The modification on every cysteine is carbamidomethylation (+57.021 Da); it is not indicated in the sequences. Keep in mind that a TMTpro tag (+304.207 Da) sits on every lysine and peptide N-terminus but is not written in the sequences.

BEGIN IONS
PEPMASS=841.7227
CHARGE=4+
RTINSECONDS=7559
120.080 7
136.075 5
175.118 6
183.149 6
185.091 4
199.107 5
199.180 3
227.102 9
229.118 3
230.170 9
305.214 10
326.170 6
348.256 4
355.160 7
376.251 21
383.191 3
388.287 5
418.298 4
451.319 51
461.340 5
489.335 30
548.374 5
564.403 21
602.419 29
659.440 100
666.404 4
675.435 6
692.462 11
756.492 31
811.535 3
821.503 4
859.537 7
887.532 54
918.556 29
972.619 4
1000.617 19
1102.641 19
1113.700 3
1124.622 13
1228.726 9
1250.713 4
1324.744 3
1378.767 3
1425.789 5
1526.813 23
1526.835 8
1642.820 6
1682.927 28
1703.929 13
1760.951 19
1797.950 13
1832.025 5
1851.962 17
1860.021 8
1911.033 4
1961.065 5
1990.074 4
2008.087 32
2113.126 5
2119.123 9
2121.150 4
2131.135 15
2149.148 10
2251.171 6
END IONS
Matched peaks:
y1 +K: 451.32
y2 +L: 564.40
y3 +Q: 692.46
y4 +E: 821.50
y5 +P: 918.56
y7 +PS: 1102.64
y14: 1797.95
y15 +L: 1911.03
y16 +P: 2008.09
y18 +DQ: 2251.17
b1 +A: 376.25
b2 +I: 489.34
b3 +L: 602.42
b4 +G: 659.44
b5 +P: 756.49
b6 +M: 887.53
b7 +L: 1000.62
b8 +L: 1113.70
b9 +D: 1228.73
b13: 1703.93
b14 +G: 1760.95
b15 +V: 1860.02
b16 +T: 1961.07
b18 +TS: 2149.15
y3-NH3: 675.44
y16-H2O: 1990.07
y17-NH3: 2119.12
b18-H2O: 2131.14
a1: 348.26
a2: 461.34
a6: 859.54
a7: 972.62
a15: 1832.03
a18: 2121.15
PS internal: 185.09
PE-CO internal: 199.11
PE internal: 227.10
LD internal: 229.12
PEQ internal: 355.16
tag ion: 305.21
Top hit: AILGPMLLDQPLDGVTTSLPSPEQLK plus a sodium ion in place of a proton (+21.982 Da), site not determined
P(correct): 0.90
From protein: 1-phosphatidylinositol 4,5-bisphosphate phosphodiesterase delta-1 (Plcd1, Q8R3B1)
Position in protein: 407-432

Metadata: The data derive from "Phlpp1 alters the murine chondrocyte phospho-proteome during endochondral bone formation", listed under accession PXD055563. The sample is from Mus musculus. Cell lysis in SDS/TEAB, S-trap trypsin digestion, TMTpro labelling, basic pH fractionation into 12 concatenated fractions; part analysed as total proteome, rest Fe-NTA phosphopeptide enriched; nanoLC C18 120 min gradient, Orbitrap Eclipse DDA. Digestion enzyme: trypsin.